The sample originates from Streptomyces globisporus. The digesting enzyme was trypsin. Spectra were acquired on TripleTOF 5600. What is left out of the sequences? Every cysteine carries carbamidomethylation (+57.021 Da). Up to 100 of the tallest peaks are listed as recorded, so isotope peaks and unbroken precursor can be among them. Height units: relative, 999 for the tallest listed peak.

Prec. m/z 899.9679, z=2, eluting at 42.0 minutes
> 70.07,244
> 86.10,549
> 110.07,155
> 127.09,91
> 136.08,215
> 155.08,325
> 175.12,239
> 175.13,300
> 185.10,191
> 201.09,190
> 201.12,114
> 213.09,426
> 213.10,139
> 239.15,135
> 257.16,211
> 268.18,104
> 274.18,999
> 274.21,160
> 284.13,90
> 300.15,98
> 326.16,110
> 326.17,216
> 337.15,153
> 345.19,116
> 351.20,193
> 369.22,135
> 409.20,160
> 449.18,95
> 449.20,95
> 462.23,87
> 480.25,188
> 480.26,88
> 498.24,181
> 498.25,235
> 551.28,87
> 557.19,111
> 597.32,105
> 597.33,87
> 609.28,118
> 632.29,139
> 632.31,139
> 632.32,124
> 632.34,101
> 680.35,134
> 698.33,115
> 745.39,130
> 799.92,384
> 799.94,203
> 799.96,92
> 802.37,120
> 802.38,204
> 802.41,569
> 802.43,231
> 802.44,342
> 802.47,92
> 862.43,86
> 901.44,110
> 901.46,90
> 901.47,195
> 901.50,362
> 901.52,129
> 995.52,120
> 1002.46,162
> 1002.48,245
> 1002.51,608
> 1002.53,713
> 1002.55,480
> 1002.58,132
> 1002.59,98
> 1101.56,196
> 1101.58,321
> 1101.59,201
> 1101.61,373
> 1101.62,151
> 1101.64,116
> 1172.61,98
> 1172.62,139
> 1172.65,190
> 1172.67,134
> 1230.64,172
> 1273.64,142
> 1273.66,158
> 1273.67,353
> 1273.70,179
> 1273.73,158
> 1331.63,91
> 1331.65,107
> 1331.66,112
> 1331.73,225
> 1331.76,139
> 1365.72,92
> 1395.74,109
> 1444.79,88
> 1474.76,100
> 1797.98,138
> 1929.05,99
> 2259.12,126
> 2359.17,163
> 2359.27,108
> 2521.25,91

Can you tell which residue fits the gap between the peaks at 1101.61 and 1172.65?
Delta = 71.04; match: alanine (A) (residue mass 71.04).

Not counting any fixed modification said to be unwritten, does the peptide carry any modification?
The answer is no.

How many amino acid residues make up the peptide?
It contains 17 residues.

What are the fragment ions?
y1: 175.12
y2: 274.18
y5: 632.32
y6: 745.39
y7: 802.41
y9: 1002.53
y10: 1101.61
y11: 1172.65
y12: 1273.70
y15 2+: 799.92
b2: 201.09
b7: 698.33
y2-NH3: 257.16
b6-H2O: 609.28
int. PDL: 326.17
int. PDLTA: 498.25
int. PDLTAV: 597.32
imm. P: 70.07
imm. L/I: 86.10

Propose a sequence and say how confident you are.
EAPDLTAVTVGLGWDVR (99%)

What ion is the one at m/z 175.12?
Ion: y1. m/z: 175.12. Corresponds to the last residue (R), charge 1+.

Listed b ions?
b2 and b7.

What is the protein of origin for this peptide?
Tellurium resistance protein TerD (SGL43_03572, A0ABM9GZ75), residues 16 to 32.